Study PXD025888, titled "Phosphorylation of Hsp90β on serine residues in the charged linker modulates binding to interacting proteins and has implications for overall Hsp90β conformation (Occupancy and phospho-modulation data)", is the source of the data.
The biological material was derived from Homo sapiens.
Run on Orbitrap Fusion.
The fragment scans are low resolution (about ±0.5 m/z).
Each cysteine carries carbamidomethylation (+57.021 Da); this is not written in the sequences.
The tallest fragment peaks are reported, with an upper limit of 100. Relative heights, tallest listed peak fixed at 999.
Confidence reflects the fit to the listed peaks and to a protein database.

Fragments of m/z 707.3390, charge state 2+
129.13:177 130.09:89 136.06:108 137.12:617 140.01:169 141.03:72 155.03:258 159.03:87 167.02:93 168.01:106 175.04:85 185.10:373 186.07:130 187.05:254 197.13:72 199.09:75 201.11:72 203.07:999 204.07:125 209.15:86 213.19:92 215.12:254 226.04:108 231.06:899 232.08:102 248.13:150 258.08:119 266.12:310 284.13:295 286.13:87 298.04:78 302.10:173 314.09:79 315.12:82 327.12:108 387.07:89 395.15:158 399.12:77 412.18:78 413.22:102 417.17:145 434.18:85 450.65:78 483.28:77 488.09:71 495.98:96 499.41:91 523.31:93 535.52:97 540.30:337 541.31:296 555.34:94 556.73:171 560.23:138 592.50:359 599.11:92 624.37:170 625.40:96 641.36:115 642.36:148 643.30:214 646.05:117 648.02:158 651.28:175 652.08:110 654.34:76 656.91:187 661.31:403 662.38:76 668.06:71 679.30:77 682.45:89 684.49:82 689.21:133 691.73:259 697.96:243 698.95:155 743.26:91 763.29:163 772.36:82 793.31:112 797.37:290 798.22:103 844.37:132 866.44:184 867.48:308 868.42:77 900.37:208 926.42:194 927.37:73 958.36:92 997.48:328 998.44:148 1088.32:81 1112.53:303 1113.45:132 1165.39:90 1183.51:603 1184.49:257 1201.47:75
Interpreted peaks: 155.03 y1 | 413.22 y3 | 560.23 y4 | 661.31 y5 | 797.37 y6 | 926.42 y7 | 997.48 y8 | 499.41 y8 2+ | 1112.53 y9 | 1183.51 y10 | 592.50 y10 2+ | 656.91 y11 2+ | 231.06 b2 | 302.10 b3 | 417.17 b4 | 488.09 b5 | 137.12 y1-H2O | 266.12 y2-H2O | 395.15 y3-H2O | 643.30 y5-H2O | 399.12 b4-H2O | 599.11 b6-H2O | 203.07 a2 | 284.13 y2 or b3-H2O | 556.73 y9 2+ or b10-H2O 2+ | 662.38 y5 isotope | 798.22 y6 isotope | 927.37 y7 isotope | 998.44 y8 isotope | 1184.49 y10 isotope
Suggested sequence: TEADAEK(+8)TFEEK(+8) (0.99)
Modifications: a heavy SILAC label on K7 and a heavy SILAC label on K12
Theoretical neutral mass: 1412.6642 Da
Intensity explained: 48%
Organism: Homo sapiens
Measured neutral mass: 1412.663 Da
Order taken from the database: none